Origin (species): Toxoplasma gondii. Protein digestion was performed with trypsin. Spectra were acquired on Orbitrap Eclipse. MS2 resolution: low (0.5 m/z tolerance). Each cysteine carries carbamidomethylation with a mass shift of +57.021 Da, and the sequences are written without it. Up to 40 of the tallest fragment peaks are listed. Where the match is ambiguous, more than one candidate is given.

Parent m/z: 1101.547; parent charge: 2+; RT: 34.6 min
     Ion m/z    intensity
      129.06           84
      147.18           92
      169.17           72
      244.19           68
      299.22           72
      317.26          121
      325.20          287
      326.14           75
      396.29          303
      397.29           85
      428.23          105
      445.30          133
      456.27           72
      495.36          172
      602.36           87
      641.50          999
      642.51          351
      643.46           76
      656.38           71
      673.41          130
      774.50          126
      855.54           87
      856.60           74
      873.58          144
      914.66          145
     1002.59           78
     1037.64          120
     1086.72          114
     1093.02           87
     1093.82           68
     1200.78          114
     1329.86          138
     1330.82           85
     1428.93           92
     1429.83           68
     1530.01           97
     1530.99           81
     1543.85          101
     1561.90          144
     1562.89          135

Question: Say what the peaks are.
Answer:
- 147.18: y1
- 244.19: b2
- 299.22: y3-18
- 317.26: y3
- 445.30: y4
- 456.27: b4-18
- 602.36: b5
- 641.50: y6
- 642.51: y6 iso1
- 656.38: b6-17
- 673.41: b6
- 774.50: b7
- 855.54: b8-18
- 873.58: b8
- 914.66: y9
- 1002.59: b9
- 1037.64: y20(2+)
- 1086.72: y11
- 1200.78: y12
- 1329.86: y13
- 1330.82: y13 iso1
- 1428.93: y14
- 1429.83: y14 iso1
- 1530.01: y15
- 1530.99: y15 iso1
- 1543.85: b15-18
- 1561.90: b15
- 1562.89: b15 iso1

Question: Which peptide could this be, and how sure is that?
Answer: KDETQATVENGDSSVPVQAVK
Estimated confidence: 0.99

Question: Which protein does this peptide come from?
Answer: Inner membrane complex protein 22 (TGME49_316340, A0A125YHU0), residues 22 to 42.

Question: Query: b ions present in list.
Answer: b2, b5, b6, b7, b8, b9 and b15.

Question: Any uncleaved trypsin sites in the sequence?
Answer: missed=1; after K1.

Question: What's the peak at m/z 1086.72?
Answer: m/z 1086.72 represents y11, namely the last 11 residues (GDSSVPVQAVK), charge 1+.